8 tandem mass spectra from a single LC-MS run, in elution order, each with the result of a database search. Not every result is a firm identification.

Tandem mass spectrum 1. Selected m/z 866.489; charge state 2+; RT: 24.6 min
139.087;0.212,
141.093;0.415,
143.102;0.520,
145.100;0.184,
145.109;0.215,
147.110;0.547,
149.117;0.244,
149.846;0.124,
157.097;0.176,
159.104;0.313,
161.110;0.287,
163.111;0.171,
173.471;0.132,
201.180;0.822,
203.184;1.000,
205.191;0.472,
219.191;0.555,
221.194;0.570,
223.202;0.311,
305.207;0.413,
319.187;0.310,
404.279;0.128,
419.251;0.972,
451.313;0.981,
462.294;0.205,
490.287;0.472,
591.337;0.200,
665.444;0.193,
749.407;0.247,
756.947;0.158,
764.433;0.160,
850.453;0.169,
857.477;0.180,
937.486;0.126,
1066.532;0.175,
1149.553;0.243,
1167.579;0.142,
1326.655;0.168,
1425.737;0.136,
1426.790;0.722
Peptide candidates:
- [+304.2054]-NATGTTSETIK[+304.2054] via the M+1 peak (99%)
Share of listed intensity explained: 31%
Measured neutral mass: 1730.963 Da (M+1 peak)
Interpreted peaks: 451.313 [y1] | 419.251 [b1] | 490.287 [b2] | 749.407 [b5] | 1149.553 [b9-H2O] | 462.294 [a2] | 591.337 [b3] | 665.444 [y3] | 857.477 [precursor-NH3^2] | 1066.532 [b8] | 850.453 [b6] | 1167.579 [b9] | 937.486 [b7]

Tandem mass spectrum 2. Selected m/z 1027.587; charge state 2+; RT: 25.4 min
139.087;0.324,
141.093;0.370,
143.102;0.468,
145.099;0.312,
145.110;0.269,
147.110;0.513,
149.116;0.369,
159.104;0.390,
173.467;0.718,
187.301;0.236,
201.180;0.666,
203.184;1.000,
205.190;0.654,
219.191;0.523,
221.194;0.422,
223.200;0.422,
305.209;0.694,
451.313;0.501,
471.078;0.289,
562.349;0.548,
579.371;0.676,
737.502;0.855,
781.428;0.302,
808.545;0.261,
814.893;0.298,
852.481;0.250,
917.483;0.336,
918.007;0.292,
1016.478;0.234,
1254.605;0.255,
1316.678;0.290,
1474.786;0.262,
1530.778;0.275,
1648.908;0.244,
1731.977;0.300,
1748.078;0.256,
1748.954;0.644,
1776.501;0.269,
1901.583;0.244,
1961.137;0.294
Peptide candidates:
- [+304.2054]-K[+304.2054]ATEYASDQK[+304.2054] via the M+1 peak (99%)
Share of listed intensity explained: 26%
Measured neutral mass: 2053.159 Da (M+1 peak)
Interpreted peaks: 737.502 [b1] | 305.209 [tag ion] | 579.371 [y2] | 562.349 [y2-NH3] | 451.313 [y1] | 781.428 [y4] | 1474.786 [b8] | 808.545 [b2] | 852.481 [y5]

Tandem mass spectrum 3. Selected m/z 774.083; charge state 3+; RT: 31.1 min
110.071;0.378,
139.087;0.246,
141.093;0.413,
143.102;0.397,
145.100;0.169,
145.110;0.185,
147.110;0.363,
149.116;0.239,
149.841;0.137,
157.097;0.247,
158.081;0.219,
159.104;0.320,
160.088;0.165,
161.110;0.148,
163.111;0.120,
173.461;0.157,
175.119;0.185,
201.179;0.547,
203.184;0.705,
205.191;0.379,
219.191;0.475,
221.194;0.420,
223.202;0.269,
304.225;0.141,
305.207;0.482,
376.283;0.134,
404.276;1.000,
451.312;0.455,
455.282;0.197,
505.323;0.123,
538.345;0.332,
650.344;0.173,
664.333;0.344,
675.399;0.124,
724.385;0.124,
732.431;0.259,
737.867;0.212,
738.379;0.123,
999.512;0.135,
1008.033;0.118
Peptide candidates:
- [+304.2054]-K[+304.2054]GDEC[+57.0215]EFLGHSK[+304.2054] via the M+1 peak (99%)
Share of listed intensity explained: 22%
Measured neutral mass: 2319.227 Da (M+1 peak)
Interpreted peaks: 305.207 [tag ion] | 451.312 [y1] | 110.071 [imm. H] | 664.333 [b6^2] | 538.345 [y2] | 737.867 [b7^2] | 455.282 [b3^2] | 675.399 [y3]

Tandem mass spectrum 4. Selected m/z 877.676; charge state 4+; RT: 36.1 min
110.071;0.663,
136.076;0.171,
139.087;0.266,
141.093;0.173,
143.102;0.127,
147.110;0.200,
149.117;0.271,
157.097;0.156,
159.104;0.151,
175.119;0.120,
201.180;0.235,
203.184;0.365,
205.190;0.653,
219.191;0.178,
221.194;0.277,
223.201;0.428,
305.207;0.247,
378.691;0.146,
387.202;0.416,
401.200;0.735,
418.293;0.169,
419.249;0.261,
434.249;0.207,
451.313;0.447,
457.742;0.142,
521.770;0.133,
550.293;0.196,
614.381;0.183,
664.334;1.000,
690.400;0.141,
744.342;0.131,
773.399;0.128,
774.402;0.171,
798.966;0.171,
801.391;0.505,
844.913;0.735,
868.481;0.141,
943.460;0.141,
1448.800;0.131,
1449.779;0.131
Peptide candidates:
- [+304.2054]-NMNHIQSDNEYK[+304.2054]QDYNEC[+57.0215]YK[+304.2054] via the M+2 peak (90%)
Share of listed intensity explained: 43%
Measured neutral mass: 3506.675 Da (M+2 peak)
Interpreted peaks: 664.334 [b3] | 401.200 [b4^2] | 110.071 [imm. H] | 801.391 [b4] | 451.313 [y1] | 419.249 [b1] | 550.293 [b2] | 614.381 [y2] | 136.076 [imm. Y] | 774.402 [y3] | 457.742 [b5^2] | 521.770 [b6^2] | 744.342 [b10^2] | 773.399 [a4]

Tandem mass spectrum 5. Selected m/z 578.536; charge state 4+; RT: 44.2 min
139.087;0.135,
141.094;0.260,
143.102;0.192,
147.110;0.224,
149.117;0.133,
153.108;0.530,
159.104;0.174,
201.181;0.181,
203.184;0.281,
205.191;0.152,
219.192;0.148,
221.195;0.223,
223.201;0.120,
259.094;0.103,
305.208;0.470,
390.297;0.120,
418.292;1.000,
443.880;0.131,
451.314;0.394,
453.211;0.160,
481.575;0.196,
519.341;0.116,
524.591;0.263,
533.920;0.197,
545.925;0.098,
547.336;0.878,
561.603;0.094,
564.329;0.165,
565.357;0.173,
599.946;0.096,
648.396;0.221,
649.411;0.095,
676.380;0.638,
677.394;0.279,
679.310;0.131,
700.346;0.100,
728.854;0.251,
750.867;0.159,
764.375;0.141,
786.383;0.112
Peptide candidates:
- [+304.2054]-LEEAGGATSAQIEM[+15.9949]NK[+304.2054] + a calcium ion in place of two protons (+37.947 Da) (site open) (40%)
Measured neutral mass: 2310.115 Da
Interpreted peaks: 418.292 [b1] | 547.336 [b2] | 676.380 [b3] | 305.208 [tag ion] | 451.314 [y1] | 648.396 [y3-CH4SO] | 565.357 [y2] | 390.297 [a1] | 519.341 [a2]

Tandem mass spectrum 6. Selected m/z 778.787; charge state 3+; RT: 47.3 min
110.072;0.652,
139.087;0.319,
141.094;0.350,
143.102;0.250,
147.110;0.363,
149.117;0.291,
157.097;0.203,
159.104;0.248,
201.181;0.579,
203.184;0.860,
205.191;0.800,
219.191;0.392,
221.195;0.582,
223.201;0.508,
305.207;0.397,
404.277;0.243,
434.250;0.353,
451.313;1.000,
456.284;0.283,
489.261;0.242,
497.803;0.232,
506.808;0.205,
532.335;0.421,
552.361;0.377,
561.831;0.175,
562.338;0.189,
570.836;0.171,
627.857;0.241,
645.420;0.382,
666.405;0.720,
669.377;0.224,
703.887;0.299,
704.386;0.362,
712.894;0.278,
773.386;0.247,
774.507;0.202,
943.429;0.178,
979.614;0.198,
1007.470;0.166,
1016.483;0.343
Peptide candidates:
- [+304.2054]-VQLLH[+15.9949]TQNTSLINTK[+304.2054] (55%)
Measured neutral mass: 2333.339 Da
Interpreted peaks: 451.313 [y1] | 666.405 [y3] | 110.072 [imm. H] | 532.335 [b2] | 645.420 [b3] | 552.361 [y2] | 704.386 [y10-NH3^2 13C] | 703.887 [y10-NH3^2] | 456.284 [b5^2] | 712.894 [b10-H2O^2] | 404.277 [b1] | 627.857 [b8^2] | 497.803 [b6-H2O^2] | 669.377 [b9-H2O^2] | 506.808 [b6^2] | 979.614 [y6] | 561.831 [b7-H2O^2] | 570.836 [b7^2]

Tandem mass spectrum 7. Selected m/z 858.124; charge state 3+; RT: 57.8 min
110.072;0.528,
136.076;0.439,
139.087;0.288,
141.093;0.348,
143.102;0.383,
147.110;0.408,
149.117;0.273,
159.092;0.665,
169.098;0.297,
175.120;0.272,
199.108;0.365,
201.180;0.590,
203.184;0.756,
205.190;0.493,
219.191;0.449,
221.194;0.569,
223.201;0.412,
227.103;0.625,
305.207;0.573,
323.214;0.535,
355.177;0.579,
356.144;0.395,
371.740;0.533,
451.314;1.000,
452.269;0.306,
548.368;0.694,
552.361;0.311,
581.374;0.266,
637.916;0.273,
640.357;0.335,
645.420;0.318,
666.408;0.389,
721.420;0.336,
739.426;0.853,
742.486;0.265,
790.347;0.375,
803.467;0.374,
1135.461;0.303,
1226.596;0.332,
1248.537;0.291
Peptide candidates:
- [+304.2054]-FTSVPDSMGMVLAQHNTK[+304.2054] via the M+1 peak (90%)
Share of listed intensity explained: 25%
Measured neutral mass: 2571.350 Da (M+1 peak)
Interpreted peaks: 451.314 [y1] | 739.426 [b4] | 110.072 [imm. H] | 666.408 [y3] | 803.467 [y4] | 721.420 [b4-H2O] | 640.357 [b3] | 1226.596 [b9] | 552.361 [y2]

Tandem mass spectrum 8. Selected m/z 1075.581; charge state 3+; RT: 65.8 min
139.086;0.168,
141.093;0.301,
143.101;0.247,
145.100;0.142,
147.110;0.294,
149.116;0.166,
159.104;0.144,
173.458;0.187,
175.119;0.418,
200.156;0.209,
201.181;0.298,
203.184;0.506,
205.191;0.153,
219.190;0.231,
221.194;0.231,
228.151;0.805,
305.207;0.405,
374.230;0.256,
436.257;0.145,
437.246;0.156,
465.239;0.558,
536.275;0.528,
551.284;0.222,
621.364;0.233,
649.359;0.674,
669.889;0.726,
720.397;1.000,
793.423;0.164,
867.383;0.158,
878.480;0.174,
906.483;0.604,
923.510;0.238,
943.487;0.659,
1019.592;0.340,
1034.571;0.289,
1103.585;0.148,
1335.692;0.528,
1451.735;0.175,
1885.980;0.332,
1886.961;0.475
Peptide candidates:
- [+304.2054]-C[+57.0215]ALAWK[+304.2054]PPLQDGGSDIINYIVER via the M+1 peak (90%)
Share of listed intensity explained: 55%
Measured neutral mass: 3223.721 Da (M+1 peak)
Interpreted peaks: 720.397 [b4] | 669.889 [b6^2] | 649.359 [b3] | 943.487 [y17^2] | 906.483 [b5] | 465.239 [b1] | 536.275 [b2] | 1335.692 [y12] | 175.119 [y1] | 1019.592 [y8] | 1885.980 [y17] | 621.364 [a3] | 551.284 [internal PPLQD] | 878.480 [a5] | 793.423 [y6] | 437.246 [a1] | 436.257 [internal PPLQ]

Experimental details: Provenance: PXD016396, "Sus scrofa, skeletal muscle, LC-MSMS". Species sampled: Sus scrofa domesticus. Sample conditions: run type: fraction series; strain: Duroc x Landrace x Large White crossbred; material: longissimus dorsi skeletal muscle; multiplexed diets: control (1.31% lysine), lysine deficiency (0.83% lysine), lysine rescue, pooled reference; fraction: 8. The peptides come from proteins digested with trypsin. Measured on Orbitrap Fusion (HCD).